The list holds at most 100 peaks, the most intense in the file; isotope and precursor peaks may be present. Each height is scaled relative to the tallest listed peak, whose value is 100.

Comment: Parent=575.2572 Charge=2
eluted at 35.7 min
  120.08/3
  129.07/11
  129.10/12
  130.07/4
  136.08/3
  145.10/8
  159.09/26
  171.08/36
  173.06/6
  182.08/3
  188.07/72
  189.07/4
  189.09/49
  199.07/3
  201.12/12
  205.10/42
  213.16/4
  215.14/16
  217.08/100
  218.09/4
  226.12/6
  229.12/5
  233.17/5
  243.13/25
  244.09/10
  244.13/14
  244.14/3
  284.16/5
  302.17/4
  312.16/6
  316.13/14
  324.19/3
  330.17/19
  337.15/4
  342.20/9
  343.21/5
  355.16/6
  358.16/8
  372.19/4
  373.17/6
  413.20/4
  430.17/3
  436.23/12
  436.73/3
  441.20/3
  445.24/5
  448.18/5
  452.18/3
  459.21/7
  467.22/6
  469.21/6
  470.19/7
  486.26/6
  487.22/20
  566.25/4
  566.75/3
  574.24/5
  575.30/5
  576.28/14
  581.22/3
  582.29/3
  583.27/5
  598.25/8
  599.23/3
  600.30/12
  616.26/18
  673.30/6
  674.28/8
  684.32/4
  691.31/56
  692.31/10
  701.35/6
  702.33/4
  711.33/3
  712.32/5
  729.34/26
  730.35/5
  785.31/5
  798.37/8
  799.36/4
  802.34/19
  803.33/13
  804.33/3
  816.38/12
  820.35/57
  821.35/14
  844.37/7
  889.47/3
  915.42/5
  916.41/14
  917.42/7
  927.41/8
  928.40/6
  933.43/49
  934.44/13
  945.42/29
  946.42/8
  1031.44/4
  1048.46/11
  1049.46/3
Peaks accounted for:
205.10 y1+ +W
448.18 y3+ +NE
691.31 y5+ +DK
820.35 y6+ +E
933.43 y7+ +L
467.22 y7++
1048.46 y8+ +D
217.08 b2+ +TD
330.17 b3+ +L
459.21 b4+ +E
702.33 b6+ +DK
816.38 b7+ +N
945.42 b8+ +E
316.13 y2-H2O+
430.17 y3-H2O+
673.30 y5-H2O+
674.28 y5-NH3+
337.15 y5-H2O++
802.34 y6-H2O+
803.33 y6-NH3+
915.42 y7-H2O+
916.41 y7-NH3+
1031.44 y8-NH3+
199.07 b2-H2O+
312.16 b3-H2O+
441.20 b4-H2O+
684.32 b6-H2O+
798.37 b7-H2O+
799.36 b7-NH3+
927.41 b8-H2O+
928.40 b8-NH3+
189.09 a2+
302.17 a3+
566.25 precursor-H2O++
201.12 int. DL-CO
215.14 int. LE-CO
229.12 int. DL
243.13 int. LE
244.09 int. NE
244.13 int. DK
355.16 int. EDK-H2O
358.16 int. DLE
372.19 int. KNE
373.17 int. EDK
486.26 int. LEDK
487.22 int. EDKN
159.09 immonium W
218.09 b2+ M+1
244.14 int. LE M+1
692.31 y5+ M+1
804.33 y6-NH3+ M+1
821.35 y6+ M+1
917.42 y7-NH3+ M+1
934.44 y7+ M+1
946.42 b8+ M+1
1049.46 y8+ M+1
Peptide: TDLEDKNEW - secure, 99%
PTMs: none | Calculated monoisotopic mass: 1148.4986 Da | Share of listed intensity explained: 68% | Protein match: Vesicular integral-membrane protein VIP36 (LMAN2, Q12907) | Position in protein: 228-236

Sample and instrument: The analysed material came from Homo sapiens. Sample conditions: method: Orbitrap Fusion Lumos, chymotrypsin digest, EThcD. Peptides were generated by digestion with chymotrypsin. Fragmentation type: HCD.